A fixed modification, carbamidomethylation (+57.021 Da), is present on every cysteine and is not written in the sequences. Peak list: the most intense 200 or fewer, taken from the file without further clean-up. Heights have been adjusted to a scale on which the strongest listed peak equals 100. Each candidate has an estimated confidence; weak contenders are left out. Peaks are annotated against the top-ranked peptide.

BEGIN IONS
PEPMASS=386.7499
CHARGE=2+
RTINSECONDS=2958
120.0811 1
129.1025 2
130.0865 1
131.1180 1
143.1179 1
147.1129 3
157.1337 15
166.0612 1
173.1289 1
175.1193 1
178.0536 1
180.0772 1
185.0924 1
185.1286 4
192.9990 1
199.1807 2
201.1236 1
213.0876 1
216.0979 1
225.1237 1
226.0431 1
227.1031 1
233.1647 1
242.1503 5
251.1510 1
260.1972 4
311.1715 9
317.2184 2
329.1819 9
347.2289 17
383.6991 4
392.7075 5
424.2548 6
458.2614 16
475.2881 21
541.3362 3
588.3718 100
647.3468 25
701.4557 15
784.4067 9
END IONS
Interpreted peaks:
- y5, 588.3718
- y4, 475.2881
- y3, 347.2289
- y4-17, 458.2614
- y6, 701.4557
- a2, 157.1337
- int. IQS, 329.1819
- int. IQS-18, 311.1715
- int. IQ, 242.1503
- b2, 185.1286
- y2, 260.1972
- y1, 147.1129
- y1-18, 129.1025
- y1-17, 130.0865
- int. SI-28, 173.1289
- int. SI, 201.1236
- int. QS, 216.0979
ID: ALIQSIK, probability 0.99
Theoretical neutral mass: 771.4854 Da | Explained intensity: 77% | Cleavages seen: 6 of 6 | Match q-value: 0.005 | Observed mass: 771.485 Da | Cleavage: one end was not made by the enzyme

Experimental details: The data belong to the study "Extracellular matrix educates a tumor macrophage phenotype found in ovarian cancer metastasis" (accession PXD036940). Taxonomy: Homo sapiens. Sample conditions: clinical group: ovarian cancer metastasis; extract: ECM enrichment, urea solubilization, trypsin digest. Digestion protease: trypsin. The instrument used was Q Exactive.